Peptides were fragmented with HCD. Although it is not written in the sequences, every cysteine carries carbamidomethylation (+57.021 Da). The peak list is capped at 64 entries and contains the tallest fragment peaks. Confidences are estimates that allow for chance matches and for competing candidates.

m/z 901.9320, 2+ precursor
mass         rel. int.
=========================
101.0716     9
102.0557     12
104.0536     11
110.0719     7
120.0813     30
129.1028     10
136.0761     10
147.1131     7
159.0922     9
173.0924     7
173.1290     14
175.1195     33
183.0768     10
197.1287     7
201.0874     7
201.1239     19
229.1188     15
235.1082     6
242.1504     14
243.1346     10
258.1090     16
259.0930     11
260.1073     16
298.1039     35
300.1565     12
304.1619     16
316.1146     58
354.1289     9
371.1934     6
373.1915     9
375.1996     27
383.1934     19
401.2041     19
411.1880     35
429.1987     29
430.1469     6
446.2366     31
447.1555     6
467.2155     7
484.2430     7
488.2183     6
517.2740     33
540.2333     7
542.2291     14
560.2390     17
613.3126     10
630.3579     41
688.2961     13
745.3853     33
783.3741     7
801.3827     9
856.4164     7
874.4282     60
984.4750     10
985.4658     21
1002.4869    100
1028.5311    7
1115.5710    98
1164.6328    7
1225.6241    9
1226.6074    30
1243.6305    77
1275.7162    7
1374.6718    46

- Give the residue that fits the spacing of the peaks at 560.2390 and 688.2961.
  The peaks are 128.0571 apart, matching glutamine (Q) with residue mass 128.0586.

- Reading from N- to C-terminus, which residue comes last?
  Arginine (R)

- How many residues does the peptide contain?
  16 residues.

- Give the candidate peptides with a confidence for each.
    EADLMQLQEDLAAAER - 99%

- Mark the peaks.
  101.0716 = Imm-Q, 102.0557 = a1, 104.0536 = Imm-M, 173.0924 = a2, 175.1195 = y1, 183.0768 = b2-18, 201.0874 = b2, 201.1239 = int(DL-28), 229.1188 = int(DL), 242.1504 = int(QL), 258.1090 = int(QE), 260.1073 = int(MQ), 298.1039 = b3-18, 300.1565 = int(ADL), 304.1619 = y2, 316.1146 = b3, 371.1934 = int(LQE), 373.1915 = int(LMQ), 375.1996 = y3, 401.2041 = a4, 411.1880 = b4-18, 429.1987 = b4, 446.2366 = y4, 488.2183 = int(DLMQ), 517.2740 = y5, 542.2291 = b5-18, 560.2390 = b5, 613.3126 = y11-18^2+, 630.3579 = y6, 688.2961 = b6, 745.3853 = y7, 783.3741 = b7-18, 801.3827 = b7, 856.4164 = y8-18, 874.4282 = y8, 984.4750 = y9-18, 985.4658 = y9-17, 1002.4869 = y9, 1115.5710 = y10, 1225.6241 = y11-18, 1226.6074 = y11-17, 1243.6305 = y11, 1374.6718 = y12